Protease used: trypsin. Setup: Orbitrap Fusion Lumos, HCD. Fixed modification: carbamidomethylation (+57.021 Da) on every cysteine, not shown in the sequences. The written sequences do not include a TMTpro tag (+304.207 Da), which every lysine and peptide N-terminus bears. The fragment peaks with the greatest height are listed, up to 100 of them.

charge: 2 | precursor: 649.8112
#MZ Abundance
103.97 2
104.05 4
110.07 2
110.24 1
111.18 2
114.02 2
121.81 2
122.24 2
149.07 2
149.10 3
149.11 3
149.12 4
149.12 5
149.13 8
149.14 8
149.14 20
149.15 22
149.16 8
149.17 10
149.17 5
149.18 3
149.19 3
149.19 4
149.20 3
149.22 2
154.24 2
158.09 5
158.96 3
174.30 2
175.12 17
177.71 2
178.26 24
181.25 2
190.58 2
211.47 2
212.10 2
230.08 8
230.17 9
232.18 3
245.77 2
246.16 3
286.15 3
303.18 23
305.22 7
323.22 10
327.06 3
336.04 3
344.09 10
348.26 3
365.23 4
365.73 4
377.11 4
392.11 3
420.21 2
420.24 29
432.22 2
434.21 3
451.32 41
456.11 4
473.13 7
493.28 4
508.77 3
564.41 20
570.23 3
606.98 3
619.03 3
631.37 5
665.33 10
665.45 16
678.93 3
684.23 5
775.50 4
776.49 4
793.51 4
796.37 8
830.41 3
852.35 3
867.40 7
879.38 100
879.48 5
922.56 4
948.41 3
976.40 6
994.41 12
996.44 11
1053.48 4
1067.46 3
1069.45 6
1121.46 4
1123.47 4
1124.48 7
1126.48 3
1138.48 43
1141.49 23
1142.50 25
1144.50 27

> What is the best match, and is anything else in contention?
#1 N(deam)GGMMAEGAR	99%

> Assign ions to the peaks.
879.38 y9
420.24 b1
303.18 y3
175.12 y1
996.44 b7
665.33 b4
796.37 b5
305.22 intact tag
867.40 b6
158.09 y1-NH3
104.05 immonium M
286.15 y3-NH3
246.16 y2